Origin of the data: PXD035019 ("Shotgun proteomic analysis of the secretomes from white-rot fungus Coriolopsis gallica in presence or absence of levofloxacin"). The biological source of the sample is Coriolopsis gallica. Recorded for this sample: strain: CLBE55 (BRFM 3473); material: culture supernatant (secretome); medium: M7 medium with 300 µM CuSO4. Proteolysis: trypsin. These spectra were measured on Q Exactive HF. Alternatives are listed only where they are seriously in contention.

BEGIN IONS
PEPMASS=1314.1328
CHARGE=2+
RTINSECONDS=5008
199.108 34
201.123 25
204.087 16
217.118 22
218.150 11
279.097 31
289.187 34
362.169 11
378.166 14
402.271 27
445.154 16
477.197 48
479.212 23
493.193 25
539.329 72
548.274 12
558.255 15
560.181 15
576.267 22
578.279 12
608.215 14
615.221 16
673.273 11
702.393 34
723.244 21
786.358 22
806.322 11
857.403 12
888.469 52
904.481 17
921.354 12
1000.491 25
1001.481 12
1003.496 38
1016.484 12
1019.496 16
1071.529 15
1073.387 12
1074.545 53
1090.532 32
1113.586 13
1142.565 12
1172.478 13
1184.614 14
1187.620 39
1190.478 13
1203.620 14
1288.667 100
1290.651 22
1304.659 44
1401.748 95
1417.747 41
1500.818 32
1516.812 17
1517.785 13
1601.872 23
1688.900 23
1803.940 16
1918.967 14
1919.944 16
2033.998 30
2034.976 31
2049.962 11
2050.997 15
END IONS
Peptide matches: unassigned
Precursor neutral mass: 2626.251 Da